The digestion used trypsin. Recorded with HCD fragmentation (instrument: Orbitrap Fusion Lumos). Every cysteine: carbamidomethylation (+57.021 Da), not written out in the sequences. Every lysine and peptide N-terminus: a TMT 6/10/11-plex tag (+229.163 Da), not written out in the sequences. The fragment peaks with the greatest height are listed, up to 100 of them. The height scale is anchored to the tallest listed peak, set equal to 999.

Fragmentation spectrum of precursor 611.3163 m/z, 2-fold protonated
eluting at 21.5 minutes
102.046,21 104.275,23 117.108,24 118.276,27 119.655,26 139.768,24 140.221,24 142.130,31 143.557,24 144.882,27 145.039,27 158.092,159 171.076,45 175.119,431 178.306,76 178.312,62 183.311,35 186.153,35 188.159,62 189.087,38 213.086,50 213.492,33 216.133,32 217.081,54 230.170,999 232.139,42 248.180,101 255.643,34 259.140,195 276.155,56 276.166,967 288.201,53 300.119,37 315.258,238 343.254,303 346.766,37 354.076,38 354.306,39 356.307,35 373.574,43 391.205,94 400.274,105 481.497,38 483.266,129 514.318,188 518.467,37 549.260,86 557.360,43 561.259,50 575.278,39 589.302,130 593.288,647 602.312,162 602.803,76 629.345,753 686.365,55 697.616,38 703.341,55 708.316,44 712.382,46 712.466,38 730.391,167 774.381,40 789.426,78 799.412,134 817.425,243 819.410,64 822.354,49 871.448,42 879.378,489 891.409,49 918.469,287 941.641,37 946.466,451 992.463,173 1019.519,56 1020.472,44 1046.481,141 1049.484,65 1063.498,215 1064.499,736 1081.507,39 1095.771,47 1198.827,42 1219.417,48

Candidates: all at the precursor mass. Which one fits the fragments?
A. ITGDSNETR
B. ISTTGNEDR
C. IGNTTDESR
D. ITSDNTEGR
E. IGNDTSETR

E.

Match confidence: very high
Assignments: {"175.12": "y1+", "276.17": "y2+", "593.29": "y5+", "708.32": "y6+", "822.35": "y7+", "879.38": "y8+", "343.25": "b1+", "400.27": "b2+", "514.32": "b3+", "629.35": "b4+", "730.39": "b5+", "817.43": "b6+", "946.47": "b7+", "158.09": "y1-NH3+", "259.14": "y2-NH3+", "575.28": "y5-H2O+", "712.38": "b5-H2O+", "799.41": "b6-H2O+", "315.26": "a1+", "789.43": "a6+", "918.47": "a7+", "602.31": "prec-H2O++", "602.80": "prec-NH3++", "171.08": "internal TS-H2O", "189.09": "internal TS", "217.08": "internal DT", "230.17": "cleaved tag"}